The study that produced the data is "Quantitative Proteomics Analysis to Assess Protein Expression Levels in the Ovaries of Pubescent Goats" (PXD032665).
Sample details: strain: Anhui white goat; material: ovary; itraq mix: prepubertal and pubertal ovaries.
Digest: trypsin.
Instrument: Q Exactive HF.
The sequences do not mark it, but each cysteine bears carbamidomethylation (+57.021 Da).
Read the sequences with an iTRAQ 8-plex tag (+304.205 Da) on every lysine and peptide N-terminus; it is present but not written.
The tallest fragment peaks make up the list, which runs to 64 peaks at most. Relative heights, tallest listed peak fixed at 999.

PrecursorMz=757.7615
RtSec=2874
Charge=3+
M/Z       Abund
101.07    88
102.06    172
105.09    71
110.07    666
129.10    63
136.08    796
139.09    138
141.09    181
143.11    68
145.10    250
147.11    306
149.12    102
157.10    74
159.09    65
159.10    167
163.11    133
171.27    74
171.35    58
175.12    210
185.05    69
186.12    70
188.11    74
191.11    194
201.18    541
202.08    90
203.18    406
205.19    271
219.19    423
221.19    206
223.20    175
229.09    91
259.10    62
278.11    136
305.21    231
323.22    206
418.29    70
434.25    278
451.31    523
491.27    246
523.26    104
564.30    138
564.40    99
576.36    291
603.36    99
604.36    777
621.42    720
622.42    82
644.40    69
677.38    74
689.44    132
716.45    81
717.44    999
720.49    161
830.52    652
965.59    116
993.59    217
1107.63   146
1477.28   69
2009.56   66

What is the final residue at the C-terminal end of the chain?
Lysine, written K.

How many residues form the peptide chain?
15 residues in total.

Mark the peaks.
451.31 = y_1, 564.40 = y_2, 621.42 = y_3, 720.49 = y_4, 434.25 = b_1, 491.27 = b_2, 604.36 = b_3, 717.44 = b_4, 830.52 = b_5, 993.59 = b_6, 1107.63 = b_7, 576.36 = a_3, 689.44 = a_4, 965.59 = a_6, 129.10 = int(VG-CO), 157.10 = int(VG), 202.08 = int(NS), 278.11 = int(YN), 102.06 = imm. E, 136.08 = imm. Y, 305.21 = whole tag

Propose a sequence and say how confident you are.
  EGLLLYNSENNVGLK | 0.99

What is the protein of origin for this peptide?
Tetraspanin-9 (A0A8C2NN70), residues 452 to 466; it is shared, with other genes numbering 5.

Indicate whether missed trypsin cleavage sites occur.
Zero.

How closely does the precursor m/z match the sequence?
The calculated m/z is 757.7650, so the error is -4.6 ppm.

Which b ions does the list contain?
b1, b2, b3, b4, b5, b6 and b7.